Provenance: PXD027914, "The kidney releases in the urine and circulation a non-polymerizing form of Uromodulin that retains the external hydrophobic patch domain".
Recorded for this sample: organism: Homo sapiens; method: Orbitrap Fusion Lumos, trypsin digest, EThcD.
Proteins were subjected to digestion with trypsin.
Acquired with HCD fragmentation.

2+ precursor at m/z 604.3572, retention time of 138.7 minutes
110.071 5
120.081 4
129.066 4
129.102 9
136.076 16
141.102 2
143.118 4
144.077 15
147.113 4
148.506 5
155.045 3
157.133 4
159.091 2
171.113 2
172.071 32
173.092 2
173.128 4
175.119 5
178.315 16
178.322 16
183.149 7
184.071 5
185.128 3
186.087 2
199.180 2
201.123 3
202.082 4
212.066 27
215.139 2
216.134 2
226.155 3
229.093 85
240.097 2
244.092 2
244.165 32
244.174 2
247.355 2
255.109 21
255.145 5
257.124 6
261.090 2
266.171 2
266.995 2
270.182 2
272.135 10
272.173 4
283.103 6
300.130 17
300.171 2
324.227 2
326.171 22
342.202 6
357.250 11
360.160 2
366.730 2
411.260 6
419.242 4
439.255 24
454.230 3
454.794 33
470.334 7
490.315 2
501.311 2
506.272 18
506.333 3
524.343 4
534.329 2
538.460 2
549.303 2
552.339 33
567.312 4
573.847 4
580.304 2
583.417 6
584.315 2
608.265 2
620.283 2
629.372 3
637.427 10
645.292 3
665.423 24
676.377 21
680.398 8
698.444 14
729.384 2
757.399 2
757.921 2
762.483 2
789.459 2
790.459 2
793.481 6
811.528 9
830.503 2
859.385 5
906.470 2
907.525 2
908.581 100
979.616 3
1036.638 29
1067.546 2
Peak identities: 147.113 -> y1+ +K, 244.165 -> y2+ +P, 357.250 -> y3+ +L, 470.334 -> y4+ +I, 583.417 -> y5+ +I, 698.444 -> y6+ +D, 811.528 -> y7+ +L, 908.581 -> y8+ +P, 454.794 -> y8++, 979.616 -> y9+ +A, 490.315 -> y9++, 1036.638 -> y10+ +G, 172.071 -> b1+ +[Carbamyl]-Q, 229.093 -> b2+ +G, 300.130 -> b3+ +A, 129.102 -> y1-H2O+, 226.155 -> y2-H2O+, 212.066 -> b2-NH3+, 283.103 -> b3-NH3+, 608.265 -> b6-NH3+, 144.077 -> a1+, 272.135 -> a3+, 129.066 -> internal GA, 324.227 -> internal ILP, 326.171 -> internal PLD, 342.202 -> internal LDI, 439.255 -> internal PLDI, 552.339 -> internal PLDII, 665.423 -> internal PLDIIL
Top candidate: [Carbamyl]-QGAPLDIILPK (prob. 0.85)
PTMs: carbamylation on the N-terminus; Molecular formula: C55H94N14O16; Calculated mass: 1206.6972 Da; Matched intensity: 65%; Cleavages seen: 10 of 10; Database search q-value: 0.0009; Order taken from the database: none